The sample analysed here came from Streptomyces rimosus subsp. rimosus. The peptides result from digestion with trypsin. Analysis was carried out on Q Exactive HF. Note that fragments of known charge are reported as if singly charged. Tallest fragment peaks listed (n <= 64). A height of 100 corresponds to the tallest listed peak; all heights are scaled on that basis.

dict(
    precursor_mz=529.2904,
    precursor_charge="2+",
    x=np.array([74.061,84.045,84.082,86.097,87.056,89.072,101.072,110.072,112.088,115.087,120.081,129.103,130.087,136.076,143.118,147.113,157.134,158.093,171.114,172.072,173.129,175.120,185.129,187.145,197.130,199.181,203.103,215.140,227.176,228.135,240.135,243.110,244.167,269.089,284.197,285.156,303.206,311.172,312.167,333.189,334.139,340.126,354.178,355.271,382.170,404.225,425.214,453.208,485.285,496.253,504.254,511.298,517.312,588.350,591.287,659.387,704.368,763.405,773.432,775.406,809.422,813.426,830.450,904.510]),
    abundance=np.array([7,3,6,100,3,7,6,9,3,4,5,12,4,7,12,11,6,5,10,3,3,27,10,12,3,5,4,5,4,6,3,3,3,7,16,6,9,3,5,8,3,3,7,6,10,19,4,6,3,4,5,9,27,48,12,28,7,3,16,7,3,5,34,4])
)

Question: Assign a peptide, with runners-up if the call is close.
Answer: GGLGNAALASAR - 99%

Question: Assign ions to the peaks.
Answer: immonium L/I 86.097; a(2) 87.056; immonium R-NH3 112.088; GL-CO internal 143.118; AL-CO internal 157.134; y(1)-NH3 158.093; GL internal 171.114; GN internal 172.072; y(1) 175.120; AL internal 185.129; b(3) 228.135; GNA internal 243.110; b(4) 285.156; y(3) 333.189; b(5)-NH3 382.170; y(4) 404.225; b(6)-NH3 453.208; y(5) 517.312; y(6) 588.350; y(7) 659.387; y(8) 773.432; y(9)-NH3 813.426; y(9) 830.450

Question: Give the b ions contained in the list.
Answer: b3 and b4.

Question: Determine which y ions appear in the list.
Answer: y1, y3, y4, y5, y6, y7, y8 and y9.

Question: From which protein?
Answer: GTPase Obg (obg, A0ABY3Z694), residues 123 to 134.

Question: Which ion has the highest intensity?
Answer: The ion immonium L/I gives the peak at m/z 86.097; it corresponds to the immonium ion of leucine or isoleucine.